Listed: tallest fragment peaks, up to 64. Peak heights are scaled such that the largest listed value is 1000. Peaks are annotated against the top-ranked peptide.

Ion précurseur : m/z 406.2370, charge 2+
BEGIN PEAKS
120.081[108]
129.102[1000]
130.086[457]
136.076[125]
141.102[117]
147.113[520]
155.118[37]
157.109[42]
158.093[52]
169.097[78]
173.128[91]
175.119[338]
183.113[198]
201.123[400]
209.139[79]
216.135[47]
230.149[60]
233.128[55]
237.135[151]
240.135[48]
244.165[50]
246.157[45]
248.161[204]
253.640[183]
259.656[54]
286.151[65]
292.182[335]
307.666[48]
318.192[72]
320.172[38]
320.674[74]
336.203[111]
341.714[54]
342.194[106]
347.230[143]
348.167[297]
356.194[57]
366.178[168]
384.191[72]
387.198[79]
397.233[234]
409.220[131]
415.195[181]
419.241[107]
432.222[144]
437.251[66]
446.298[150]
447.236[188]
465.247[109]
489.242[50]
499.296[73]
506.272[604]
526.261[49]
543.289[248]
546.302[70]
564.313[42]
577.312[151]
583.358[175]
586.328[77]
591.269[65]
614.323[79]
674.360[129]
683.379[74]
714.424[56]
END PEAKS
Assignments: y1 +K (147.113) | y2 +T (248.161) | y3 +V (347.230) | y4 +V (446.298) | y5 +H (583.358) | y5++ (292.182) | y6++ +V (341.714) | b3 +EVH (366.178) | b4 +V (465.247) | b4++ (233.128) | b5 +V (564.313) | y1-H2O (129.102) | y1-NH3 (130.086) | y2-H2O (230.149) | b3-H2O (348.167) | b4-H2O (447.236) | b5-H2O (546.302) | a2 (201.123) | a4 (437.251) | precursor-H2O++ (397.233) | internal-VHV (336.203)
Rank 1: EVHVVTK
ID confidence: 0.99
Lower-ranked matches: none
Calculated mass: 810.4600 Da | Precursor mass error: -0.6 ppm | Explained intensity: 51% | Backbone bonds with an ion: 6 of 6 | Measured neutral mass: 810.459 Da

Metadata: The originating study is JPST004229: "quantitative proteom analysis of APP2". Species of origin: Arabidopsis thaliana. Peptides were produced with trypsin as the protease. Fragmentation by HCD; spectra measured on Orbitrap Exploris 480.